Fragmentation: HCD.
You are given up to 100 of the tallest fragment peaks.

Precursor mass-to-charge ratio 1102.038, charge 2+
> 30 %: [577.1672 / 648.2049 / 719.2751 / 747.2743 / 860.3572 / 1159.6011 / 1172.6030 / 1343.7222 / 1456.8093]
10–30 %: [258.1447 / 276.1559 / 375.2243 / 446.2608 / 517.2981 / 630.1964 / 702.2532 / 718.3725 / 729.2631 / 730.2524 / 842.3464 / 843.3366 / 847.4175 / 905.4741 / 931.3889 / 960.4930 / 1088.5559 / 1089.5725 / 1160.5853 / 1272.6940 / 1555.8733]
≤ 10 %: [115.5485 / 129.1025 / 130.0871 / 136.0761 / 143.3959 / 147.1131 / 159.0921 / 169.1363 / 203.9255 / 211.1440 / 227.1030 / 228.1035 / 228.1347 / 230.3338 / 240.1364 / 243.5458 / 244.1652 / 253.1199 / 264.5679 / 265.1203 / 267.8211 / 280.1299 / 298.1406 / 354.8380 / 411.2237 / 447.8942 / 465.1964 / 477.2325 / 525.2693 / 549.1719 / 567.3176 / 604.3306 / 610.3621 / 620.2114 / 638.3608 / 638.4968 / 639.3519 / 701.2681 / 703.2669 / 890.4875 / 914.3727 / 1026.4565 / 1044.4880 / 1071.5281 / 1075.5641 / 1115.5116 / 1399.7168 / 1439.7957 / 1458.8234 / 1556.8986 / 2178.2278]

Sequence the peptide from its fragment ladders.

The precursor at m/z 1102.038, charge 2+, has a neutral mass of 2202.061 Da.

y ions, from the C-terminus, starting at water plus a proton (19.018):
y1 147.1131: +128.0953 = K
y2 276.1559: +129.0428 = E
y3 375.2243: +99.0684 = V
y4 446.2608: +71.0365 = A
y5 517.2981: +71.0373 = A
y6 604.3306: +87.0325 = S
y7 718.3725: +114.0419 = N
y8 847.4175: +129.0450 = E
y9 960.4930: +113.0755 = L/I
y10 1088.5559: +128.0629 = Q
y11 1159.6011: +71.0452 = A
y12 1272.6940: +113.0929 = L/I
y13 1343.7222: +71.0282 = A
y14 1456.8093: +113.0871 = L/I
y15 1555.8733: +99.0640 = V
Subtracting the last y ion from MH+: 647.20 = an unread stretch

Reading from the N-terminal end, the b series starts at a proton (1.007):
b? 577.1672: +576.1599 = an unread stretch
b? 648.2049: +71.0377 = A
b? 747.2743: +99.0694 = V
b? 860.3572: +113.0829 = L/I
b? 931.3889: +71.0317 = A
b? 1044.4880: +113.0991 = L/I
b? 1115.5116: +71.0236 = A

Partial sequence: [gap 576.1599]AVLALAQLENSAAVEK. Any L could be I.

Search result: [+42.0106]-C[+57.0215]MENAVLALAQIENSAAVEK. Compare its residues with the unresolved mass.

576.1599: [+42.0106]-C[+57.0215]MEN, 576.167 by calculation
Calculated mass 2202.066 Da; observed 2202.061 Da.

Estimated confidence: 0.90
Peak labels: 147.1131 is y1; 276.1559 is y2; 375.2243 is y3; 446.2608 is y4; 517.2981 is y5; 604.3306 is y6; 718.3725 is y7; 847.4175 is y8; 960.4930 is y9; 1088.5559 is y10; 1159.6011 is y11; 1272.6940 is y12; 1343.7222 is y13; 1456.8093 is y14; 1555.8733 is y15; 577.1672 is b4; 648.2049 is b5; 747.2743 is b6; 860.3572 is b7; 931.3889 is b8; 1044.4880 is b9; 1115.5116 is b10; 129.1025 is y1-H2O; 130.0871 is y1-NH3; 258.1447 is y2-H2O; 1071.5281 is y10-NH3; 1439.7957 is y14-NH3; 630.1964 is b5-H2O; 729.2631 is b6-H2O; 730.2524 is b6-NH3; 842.3464 is b7-H2O; 843.3366 is b7-NH3; 914.3727 is b8-NH3; 1026.4565 is b9-H2O